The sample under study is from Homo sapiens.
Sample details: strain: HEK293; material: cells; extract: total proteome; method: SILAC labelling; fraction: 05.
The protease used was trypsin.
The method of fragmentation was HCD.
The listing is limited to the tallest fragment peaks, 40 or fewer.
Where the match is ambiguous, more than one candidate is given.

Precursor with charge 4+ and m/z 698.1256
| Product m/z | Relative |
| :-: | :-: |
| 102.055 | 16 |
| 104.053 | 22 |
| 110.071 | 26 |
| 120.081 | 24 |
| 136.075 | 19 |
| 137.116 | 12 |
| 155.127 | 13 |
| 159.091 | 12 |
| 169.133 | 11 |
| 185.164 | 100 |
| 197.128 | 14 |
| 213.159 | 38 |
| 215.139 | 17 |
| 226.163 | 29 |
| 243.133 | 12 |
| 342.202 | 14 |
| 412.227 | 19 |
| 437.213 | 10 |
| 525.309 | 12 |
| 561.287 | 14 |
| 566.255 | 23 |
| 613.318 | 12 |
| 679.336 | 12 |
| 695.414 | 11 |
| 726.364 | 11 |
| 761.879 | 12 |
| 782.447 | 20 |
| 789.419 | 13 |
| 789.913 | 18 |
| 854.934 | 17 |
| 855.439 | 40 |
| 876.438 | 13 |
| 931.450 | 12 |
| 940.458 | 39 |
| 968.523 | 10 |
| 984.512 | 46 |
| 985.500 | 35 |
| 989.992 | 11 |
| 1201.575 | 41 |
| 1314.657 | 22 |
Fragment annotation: 102.055: Imm-E, 104.053: Imm-M, 110.071: Imm-H, 412.227: y12^3+, 561.287: y11^2+, 613.318: b5, 789.419: y15^2+, 854.934: y16^2+, 855.439: b7, 968.523: b8, 984.512: y10
Sequence: QIEELLELLMTEILHPSSQAPNGVK
Reliability: good, 90%
Other candidates: -
Chemical formula: C123H205N31O40S; Monoisotopic mass: 2788.4681 Da; Explained intensity: 27%; Bond coverage: 8 of 24; From protein: Ribosomal RNA processing protein 1 homolog A (RRP1, P56182); Residues: 142-166; Measured neutral mass: 2788.473 Da